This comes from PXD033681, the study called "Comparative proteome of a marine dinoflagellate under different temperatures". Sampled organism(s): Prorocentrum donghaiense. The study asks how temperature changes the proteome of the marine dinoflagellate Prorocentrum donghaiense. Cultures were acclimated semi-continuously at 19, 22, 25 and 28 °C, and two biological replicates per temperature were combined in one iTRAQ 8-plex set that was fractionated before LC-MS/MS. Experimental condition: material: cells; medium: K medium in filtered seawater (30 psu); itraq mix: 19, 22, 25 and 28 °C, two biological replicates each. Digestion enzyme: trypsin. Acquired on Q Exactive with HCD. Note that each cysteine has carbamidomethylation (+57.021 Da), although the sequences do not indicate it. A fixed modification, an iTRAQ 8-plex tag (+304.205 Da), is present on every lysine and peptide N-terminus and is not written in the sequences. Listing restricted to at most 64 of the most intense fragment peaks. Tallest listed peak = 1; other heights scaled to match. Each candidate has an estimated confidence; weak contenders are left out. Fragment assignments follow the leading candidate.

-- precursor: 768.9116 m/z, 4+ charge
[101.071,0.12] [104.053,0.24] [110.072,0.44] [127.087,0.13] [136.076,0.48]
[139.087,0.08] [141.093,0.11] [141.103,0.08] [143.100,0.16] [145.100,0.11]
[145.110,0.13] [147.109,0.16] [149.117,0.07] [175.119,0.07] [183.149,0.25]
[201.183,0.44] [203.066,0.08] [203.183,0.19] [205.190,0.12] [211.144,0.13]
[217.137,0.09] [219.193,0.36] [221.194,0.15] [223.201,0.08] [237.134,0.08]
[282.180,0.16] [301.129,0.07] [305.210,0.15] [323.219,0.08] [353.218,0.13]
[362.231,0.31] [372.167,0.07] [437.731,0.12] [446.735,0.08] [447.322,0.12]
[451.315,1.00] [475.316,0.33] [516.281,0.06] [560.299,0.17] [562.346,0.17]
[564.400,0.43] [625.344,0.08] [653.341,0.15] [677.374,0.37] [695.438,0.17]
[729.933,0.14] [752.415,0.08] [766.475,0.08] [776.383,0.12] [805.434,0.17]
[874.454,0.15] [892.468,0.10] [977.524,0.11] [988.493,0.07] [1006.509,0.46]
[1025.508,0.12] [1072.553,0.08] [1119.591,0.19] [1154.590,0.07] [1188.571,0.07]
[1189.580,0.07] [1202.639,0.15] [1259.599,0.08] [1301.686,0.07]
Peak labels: 451.315 is y1 +K | 564.400 is y2 +L | 695.438 is y3 +M | 766.475 is y4 +A | 1202.639 is y8 | 1301.686 is y9 +V | 977.524 is y15++ | 362.231 is b1 +G | 475.316 is b2 +L | 562.346 is b3 +S | 677.374 is b4 +D | 805.434 is b5 +Q | 892.468 is b6 +S | 1006.509 is b7 +N | 1119.591 is b8 +L | 1072.553 is b18++ | 1189.580 is b20++ +YA | 874.454 is b6-H2O | 988.493 is b7-H2O | 447.322 is a2 | 183.149 is internal-LP-CO | 203.066 is internal-SD | 211.144 is internal-LP | 237.134 is internal-HV | 282.180 is internal-PIA | 301.129 is internal-YH | 353.218 is internal-PIAA | 372.167 is internal-AYH | 516.281 is internal-PIAAY | 653.341 is internal-PIAAYH | 101.071 is immonium Q | 104.053 is immonium M | 110.072 is immonium H | 136.076 is immonium Y | 305.210 is cleaved tag
Ranked matches:
  GLSDQSNLPIAAYHVSGEYAMLK (near certain)
Calculated monoisotopic mass: 3071.6211 Da
Precursor error: -1.2 ppm
Explained intensity: 66%
Bond coverage: 15 of 22
Protein: Delta-aminolevulinic acid dehydratase (PCOR1329_LOCUS72525, A0ABN9X1D5)
Location: 500-522
Measured neutral mass: 3071.617 Da
Stretches of unproven order: P9-H14, S16-E18